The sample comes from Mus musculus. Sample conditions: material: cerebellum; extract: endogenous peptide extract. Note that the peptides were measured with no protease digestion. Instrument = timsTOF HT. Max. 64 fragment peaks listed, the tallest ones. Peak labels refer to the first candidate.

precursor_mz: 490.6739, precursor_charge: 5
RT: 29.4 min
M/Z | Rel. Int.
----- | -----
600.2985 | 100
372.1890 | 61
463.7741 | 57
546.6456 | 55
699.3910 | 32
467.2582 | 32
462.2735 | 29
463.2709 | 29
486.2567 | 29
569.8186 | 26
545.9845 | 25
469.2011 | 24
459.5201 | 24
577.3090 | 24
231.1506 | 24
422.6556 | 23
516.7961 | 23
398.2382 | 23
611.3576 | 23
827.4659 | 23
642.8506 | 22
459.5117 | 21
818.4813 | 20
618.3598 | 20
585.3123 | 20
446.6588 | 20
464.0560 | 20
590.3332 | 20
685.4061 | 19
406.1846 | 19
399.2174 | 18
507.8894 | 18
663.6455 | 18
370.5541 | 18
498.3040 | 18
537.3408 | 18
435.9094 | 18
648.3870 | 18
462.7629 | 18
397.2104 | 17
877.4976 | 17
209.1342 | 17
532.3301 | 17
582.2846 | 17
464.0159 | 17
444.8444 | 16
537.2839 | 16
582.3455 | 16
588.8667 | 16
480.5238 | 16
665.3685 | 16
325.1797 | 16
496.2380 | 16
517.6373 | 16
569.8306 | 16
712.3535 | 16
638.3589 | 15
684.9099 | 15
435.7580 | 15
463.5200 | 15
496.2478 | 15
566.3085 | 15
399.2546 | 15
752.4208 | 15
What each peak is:
397.2104 → y3 +YKS
462.2735 → y7++
642.8506 → y10++ +FVD
699.3910 → y11++ +L
827.4659 → y13++ +QK
372.1890 → b3 +NKE
600.2985 → b5 +LD
467.2582 → b4-H2O
582.2846 → b5-H2O
486.2567 → internal-KELD
577.3090 → internal-REYK
Peptide: NKELDPVQKLFVDKIREYKS
Probability correct: 90%
Modifications: none
Error: -1.9 ppm
Share of listed intensity explained: 27%
Bonds covered: 7 of 19
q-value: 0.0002
Precursor neutral mass: 2448.333 Da